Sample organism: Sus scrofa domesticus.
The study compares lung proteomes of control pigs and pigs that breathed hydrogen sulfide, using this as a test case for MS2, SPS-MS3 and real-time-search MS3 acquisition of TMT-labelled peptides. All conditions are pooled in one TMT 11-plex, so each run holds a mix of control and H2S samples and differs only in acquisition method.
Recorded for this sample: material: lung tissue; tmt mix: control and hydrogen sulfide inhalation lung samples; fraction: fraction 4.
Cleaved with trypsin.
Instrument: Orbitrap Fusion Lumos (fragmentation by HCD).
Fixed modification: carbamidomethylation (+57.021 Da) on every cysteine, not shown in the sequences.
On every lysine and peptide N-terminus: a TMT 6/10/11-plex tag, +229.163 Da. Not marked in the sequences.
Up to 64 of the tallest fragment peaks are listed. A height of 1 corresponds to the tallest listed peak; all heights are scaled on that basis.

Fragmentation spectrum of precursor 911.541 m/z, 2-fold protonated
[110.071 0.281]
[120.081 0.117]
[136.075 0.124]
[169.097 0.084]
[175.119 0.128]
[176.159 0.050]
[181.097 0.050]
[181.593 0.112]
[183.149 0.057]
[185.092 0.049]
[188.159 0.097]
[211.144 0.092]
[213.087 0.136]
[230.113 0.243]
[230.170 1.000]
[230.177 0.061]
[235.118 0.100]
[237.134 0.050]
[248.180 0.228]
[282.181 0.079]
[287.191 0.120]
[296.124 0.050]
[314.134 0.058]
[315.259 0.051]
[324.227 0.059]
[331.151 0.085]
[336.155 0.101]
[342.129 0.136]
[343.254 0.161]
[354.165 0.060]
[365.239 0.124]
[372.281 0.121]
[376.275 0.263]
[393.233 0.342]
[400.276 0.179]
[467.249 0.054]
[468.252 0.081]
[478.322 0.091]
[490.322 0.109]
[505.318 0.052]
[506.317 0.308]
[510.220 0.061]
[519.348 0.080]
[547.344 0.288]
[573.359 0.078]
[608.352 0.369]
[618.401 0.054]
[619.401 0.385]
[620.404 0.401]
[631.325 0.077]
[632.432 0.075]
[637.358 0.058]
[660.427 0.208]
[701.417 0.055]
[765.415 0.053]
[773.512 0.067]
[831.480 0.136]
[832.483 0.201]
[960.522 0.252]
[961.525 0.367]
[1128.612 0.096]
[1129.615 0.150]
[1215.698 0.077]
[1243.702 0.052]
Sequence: GIFIIQSESLEK, probability 99%
PTMs: only the fixed ones; Formula: C78[13C]8H142N16[15N]2O24; Share of listed intensity explained: 28%; Neutral mass: 1821.067 Da
Fragment matches: 230.170 cleaved tag, 547.344 b3, 376.275 y1, 660.427 b4, 400.276 b2, 372.281 a2, 287.191 b1, 120.081 F immonium, 519.348 a3, 632.432 a4, 773.512 b5, 618.401 y3, 505.318 y2